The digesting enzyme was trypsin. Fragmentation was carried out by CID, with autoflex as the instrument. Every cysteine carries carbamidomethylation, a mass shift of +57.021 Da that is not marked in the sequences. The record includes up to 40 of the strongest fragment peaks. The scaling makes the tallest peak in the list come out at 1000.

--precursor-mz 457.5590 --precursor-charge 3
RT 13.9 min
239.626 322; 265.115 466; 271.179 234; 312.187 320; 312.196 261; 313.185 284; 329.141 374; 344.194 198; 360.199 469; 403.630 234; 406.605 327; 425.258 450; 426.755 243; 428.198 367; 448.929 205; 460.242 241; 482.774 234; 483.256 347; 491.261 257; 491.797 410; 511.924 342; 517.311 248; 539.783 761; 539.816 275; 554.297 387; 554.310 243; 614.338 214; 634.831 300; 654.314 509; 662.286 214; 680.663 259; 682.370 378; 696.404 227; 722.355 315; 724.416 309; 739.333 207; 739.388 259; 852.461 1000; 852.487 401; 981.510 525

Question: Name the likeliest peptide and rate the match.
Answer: EYPELGQELHR
P(correct): 99%

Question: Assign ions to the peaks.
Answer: a2 (265.115), y3 (425.258), y8^2+ (491.261), y9^2+ (539.783), y4 (554.310), int PELGQE (654.314), y5 (682.370), y6-NH3 (722.355), y6 (739.388), y7 (852.461), y8 (981.510)

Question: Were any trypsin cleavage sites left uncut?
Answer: There are none.

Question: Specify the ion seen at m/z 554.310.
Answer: m/z 554.310 is identified as y4, representing the last 4 residues (ELHR), charge 1+.

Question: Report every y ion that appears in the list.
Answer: y3, y4, y5, y6, y7, y8 and y9.

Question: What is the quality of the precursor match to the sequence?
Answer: Compared with the calculated m/z (457.5615), the error amounts to -5.4 ppm.